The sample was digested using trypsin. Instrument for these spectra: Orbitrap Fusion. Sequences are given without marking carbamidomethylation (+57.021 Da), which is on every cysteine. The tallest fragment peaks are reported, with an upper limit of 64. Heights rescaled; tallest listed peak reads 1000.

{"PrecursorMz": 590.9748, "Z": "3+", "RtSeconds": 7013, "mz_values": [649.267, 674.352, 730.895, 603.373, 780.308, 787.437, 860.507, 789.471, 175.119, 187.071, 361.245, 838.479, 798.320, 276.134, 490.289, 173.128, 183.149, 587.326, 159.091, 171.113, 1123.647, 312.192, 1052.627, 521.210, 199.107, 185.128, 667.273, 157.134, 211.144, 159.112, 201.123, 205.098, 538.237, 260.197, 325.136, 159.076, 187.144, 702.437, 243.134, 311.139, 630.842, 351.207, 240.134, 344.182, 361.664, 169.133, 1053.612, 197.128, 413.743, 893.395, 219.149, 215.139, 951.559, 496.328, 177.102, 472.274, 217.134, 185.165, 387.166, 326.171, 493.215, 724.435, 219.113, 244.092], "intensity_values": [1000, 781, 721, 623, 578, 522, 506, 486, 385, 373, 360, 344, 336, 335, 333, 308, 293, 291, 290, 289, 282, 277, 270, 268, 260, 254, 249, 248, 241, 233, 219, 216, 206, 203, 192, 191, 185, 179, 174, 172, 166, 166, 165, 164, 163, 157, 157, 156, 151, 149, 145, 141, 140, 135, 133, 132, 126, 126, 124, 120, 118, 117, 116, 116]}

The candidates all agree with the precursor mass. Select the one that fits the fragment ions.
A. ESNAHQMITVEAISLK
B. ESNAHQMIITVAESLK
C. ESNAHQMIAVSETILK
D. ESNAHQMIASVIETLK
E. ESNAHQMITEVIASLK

Choose D, ESNAHQMIASVIETLK. Ion types: b and y; matched: 4 for A, 4 for B, 7 for C, 9 for D and 4 for E.

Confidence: 99%
Peaks accounted for: 260.197 y2+; 361.245 y3+; 490.289 y4+; 603.373 y5+; 702.437 y6+; 789.471 y7+; 860.507 y8+; 667.273 b6+; 798.320 b7+; 472.274 y4-H2O+; 521.210 b5-H2O+; 649.267 b6-H2O+; 325.136 b6-H2O++; 780.308 b7-H2O+; 893.395 b8-H2O+; 326.171 int. IET-H2O; 344.182 int. IET
Probably mixed in: AGEGFALATINLDHLVK/3 at m/z 590.33, with 496.328 y4+; 724.435 y6+; 838.479 y7+; 951.559 y8+; 1123.647 y10+